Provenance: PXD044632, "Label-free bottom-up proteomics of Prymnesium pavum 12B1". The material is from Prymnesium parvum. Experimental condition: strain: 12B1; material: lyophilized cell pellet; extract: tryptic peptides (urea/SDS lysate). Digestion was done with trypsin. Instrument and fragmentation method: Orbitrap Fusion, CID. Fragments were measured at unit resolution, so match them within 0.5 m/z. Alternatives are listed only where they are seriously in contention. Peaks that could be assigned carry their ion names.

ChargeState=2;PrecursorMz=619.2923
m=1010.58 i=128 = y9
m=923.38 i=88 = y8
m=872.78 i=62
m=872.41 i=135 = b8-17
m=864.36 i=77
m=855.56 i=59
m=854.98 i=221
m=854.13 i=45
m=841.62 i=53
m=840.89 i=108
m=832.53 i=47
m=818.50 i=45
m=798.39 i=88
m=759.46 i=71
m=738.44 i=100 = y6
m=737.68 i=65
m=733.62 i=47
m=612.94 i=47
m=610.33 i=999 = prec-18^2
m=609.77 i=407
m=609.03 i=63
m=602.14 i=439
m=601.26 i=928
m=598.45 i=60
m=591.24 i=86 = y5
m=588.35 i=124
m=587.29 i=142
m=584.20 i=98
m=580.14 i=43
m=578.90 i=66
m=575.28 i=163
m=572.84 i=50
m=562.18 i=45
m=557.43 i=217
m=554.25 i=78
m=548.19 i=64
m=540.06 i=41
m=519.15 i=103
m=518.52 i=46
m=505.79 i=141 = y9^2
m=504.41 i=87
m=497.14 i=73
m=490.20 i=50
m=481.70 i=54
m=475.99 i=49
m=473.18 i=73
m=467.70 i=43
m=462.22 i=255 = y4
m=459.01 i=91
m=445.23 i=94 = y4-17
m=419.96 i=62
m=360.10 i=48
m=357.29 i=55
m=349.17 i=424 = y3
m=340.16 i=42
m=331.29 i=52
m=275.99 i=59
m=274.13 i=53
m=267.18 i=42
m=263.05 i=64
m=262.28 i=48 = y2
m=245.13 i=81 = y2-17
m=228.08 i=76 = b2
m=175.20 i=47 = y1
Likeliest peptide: QVSGQM[+15.9949]EISSR
How sure: 0.99
Mods: oxidation on M6
Monoisotopic mass: 1236.5769 Da
Explained intensity: 34%
Cleavages seen: 8 of 10
Protein match: Autophagy-related protein 27 (AB1Y20_017971, A0AB34JN66)
Location: 142-152
Residues whose order the peaks leave open: Q1-V2, G4-Q5